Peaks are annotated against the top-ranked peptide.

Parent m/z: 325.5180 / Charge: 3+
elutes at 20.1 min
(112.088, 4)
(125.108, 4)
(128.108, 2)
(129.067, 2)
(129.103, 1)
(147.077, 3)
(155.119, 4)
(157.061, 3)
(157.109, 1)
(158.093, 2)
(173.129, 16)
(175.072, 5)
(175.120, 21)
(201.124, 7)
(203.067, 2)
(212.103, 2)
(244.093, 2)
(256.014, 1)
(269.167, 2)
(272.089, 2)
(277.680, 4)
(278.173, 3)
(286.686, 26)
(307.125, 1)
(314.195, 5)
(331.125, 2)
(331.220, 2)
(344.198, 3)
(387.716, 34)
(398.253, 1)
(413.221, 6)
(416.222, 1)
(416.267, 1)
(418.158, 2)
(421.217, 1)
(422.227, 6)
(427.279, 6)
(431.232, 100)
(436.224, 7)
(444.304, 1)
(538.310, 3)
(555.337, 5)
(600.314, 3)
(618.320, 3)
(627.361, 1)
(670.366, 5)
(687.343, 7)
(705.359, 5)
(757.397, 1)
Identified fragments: y7++ (431.232), y6++ (387.716), y4++ (286.686), y1 (175.120), a2 (173.129), b2 (201.124), y7-H2O++ (422.227), y3-NH3 (427.279), y5-NH3 (670.366), y4-NH3 (555.337), y2-NH3 (314.195), SS internal (175.072), Imm-R-NH3 (112.088), y5++ (344.198), SS-H2O internal (157.061), SS-CO internal (147.077), y4-NH3++ (278.173), DQ internal (244.093), SD internal (203.067), y1-NH3 (158.093), y2 (331.220), SSDQ internal (418.158), SDQ internal (331.125), QIR internal (398.253), y6-NH3 (757.397), y1-H2O (157.109), y3 (444.304)
Best match: LSSDQIRR (0.99)
PTMs: none
Precursor mass error: +1.7 ppm
Matched intensity: 81%
From protein: Phosphatidate phosphatase LPIN3 (LPIN3, Q9BQK8)
Residues: 596-603
Observed mass: 973.532 Da

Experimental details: Taxon: Homo sapiens. Cleavage enzyme: trypsin. MS/MS fragmentation: HCD.